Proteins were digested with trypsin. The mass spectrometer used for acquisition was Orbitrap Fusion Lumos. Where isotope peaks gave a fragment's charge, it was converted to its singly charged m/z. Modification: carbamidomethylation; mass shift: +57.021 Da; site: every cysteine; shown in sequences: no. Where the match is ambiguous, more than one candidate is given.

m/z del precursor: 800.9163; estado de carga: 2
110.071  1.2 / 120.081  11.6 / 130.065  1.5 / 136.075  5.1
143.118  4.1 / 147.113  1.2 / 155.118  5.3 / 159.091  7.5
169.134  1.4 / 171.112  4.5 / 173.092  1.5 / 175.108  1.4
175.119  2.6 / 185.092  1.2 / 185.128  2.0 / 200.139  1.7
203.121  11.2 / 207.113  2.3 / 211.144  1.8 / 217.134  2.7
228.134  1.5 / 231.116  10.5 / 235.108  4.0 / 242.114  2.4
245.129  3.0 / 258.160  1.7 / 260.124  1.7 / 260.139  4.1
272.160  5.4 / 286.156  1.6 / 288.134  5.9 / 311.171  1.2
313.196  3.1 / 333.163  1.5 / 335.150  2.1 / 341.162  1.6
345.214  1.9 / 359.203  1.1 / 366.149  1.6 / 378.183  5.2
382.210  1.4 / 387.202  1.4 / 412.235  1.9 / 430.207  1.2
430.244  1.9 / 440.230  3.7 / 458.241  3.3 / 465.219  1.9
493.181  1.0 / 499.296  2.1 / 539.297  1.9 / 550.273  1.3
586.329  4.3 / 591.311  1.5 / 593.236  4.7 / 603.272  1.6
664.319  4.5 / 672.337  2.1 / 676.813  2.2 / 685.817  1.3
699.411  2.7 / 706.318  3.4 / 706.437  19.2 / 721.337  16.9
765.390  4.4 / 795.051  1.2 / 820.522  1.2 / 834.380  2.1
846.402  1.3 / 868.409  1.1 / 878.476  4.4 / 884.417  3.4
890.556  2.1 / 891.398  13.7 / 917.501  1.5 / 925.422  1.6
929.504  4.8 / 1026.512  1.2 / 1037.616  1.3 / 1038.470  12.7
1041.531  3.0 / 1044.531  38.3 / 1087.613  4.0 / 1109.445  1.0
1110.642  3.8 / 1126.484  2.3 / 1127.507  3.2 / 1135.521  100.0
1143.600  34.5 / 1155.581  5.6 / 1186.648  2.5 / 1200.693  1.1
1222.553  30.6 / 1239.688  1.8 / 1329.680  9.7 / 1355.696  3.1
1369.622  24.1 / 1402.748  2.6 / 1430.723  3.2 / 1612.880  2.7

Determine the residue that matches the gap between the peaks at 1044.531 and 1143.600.
The two peaks differ by 99.069; this matches valine (V), residue mass 99.068.

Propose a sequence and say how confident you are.
#1 VATWVDETLSSVASK[Label:13C(6)15N(2)] [very strong, 99%]

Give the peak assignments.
{"a2": 143.12, "imm W": 159.09, "b2": 171.11, "b3": 272.16, "y3": 313.20, "int. TWV": 387.20, "a4": 430.24, "b4-H2O": 440.23, "b4": 458.24, "y5": 499.30, "b5-H2O": 539.30, "y6": 586.33, "b6": 672.34, "y7": 699.41, "b8-H2O": 884.42, "y9": 929.50, "y10-H2O": 1026.51, "y10": 1044.53, "y11": 1143.60, "y12": 1329.68, "y13": 1430.72}

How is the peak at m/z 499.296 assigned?
The ion at m/z 499.296 is y5, corresponding to the last 5 residues (SVASK), charge 1+.

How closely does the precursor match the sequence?
With a calculated m/z of 800.9191, the error comes to -3.4 ppm.